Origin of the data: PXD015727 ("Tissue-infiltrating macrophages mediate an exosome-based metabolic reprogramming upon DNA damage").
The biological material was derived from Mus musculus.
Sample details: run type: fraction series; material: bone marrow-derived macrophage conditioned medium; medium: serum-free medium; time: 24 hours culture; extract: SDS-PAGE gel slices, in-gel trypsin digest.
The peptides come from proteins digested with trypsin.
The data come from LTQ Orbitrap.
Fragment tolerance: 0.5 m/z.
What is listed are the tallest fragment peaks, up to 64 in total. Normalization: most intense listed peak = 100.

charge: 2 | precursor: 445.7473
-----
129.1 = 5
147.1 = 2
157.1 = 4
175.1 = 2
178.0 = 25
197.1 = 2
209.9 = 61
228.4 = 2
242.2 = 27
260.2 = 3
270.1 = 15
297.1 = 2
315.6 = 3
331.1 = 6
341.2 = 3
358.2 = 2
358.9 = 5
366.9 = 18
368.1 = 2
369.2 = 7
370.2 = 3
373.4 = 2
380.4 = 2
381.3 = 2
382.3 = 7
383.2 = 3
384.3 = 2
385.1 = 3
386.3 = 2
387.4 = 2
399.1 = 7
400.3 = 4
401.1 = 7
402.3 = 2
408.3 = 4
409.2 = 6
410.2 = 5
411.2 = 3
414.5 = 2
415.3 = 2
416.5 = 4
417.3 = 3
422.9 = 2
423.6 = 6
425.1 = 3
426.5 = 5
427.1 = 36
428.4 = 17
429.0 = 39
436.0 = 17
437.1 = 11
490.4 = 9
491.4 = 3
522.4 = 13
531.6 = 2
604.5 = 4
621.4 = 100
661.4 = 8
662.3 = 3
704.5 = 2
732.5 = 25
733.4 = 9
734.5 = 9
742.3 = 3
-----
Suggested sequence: [Carbamidomethyl]-VIVC[Carbamidomethyl]NTK
ID confidence: 80%
Neutral mass: 889.480 Da
Identified fragments:
147.1	y(1)
522.4	y(4)
621.4	y(5)
734.5	y(6)
157.1	b(1)
270.1	b(2)
369.2	b(3)
242.2	a(2)
341.2	a(3)